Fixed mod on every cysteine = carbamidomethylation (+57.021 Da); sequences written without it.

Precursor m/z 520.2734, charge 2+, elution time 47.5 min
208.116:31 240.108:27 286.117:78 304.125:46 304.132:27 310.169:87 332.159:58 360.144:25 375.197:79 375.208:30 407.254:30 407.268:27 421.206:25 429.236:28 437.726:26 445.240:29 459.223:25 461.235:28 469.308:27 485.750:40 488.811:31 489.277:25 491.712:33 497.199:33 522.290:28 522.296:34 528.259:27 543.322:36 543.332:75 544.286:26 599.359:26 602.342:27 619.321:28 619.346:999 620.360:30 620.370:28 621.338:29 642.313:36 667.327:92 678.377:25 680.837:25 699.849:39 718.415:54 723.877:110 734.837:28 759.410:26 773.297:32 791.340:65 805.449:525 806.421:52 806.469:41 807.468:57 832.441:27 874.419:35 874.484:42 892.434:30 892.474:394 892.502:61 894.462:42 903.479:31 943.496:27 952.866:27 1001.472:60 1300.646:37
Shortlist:
1) FSSVPDFLK (confidence 0.99)
PTMs: none | Precursor mass error: -6.1 ppm | Share of listed intensity explained: 50% | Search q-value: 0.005 | Species: Candidatus Lokiarchaeum | Precursor neutral mass: 1038.532 Da | Residues whose order the peaks leave open: F7-K9
Ion assignments: b3-H2O = 304.132, y3 = 407.268, b4 = 421.206, int. VPDF = 459.223, y4 = 522.290, y5 = 619.346, y6 = 718.415, y7 = 805.449, y8-H2O = 874.484, y8 = 892.474

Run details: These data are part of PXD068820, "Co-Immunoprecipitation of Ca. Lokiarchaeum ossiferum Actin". The sample was sourced from Candidatus Lokiarchaeum ossiferum. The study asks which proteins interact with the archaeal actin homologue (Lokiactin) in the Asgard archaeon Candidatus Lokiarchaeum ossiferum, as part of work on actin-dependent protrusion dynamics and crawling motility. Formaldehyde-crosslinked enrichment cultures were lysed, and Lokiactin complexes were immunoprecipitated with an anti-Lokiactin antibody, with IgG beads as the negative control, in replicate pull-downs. Mild formaldehyde crosslinking, detergent lysis, anti-Lokiactin or IgG magnetic-bead IP; on-bead LysC/trypsin digestion, C18 StageTips; nanoLC (Aurora C18, 60 min gradient) on timsTOF HT in DDA-PASEF mode; FragPipe label-free quantification. Conditions of this sample: material: formaldehyde-crosslinked cell lysate; treatment: IgG beads (control); extract: immunoprecipitation, on-bead digest. Enzyme used for proteolysis: trypsin. Instrument used: timsTOF HT.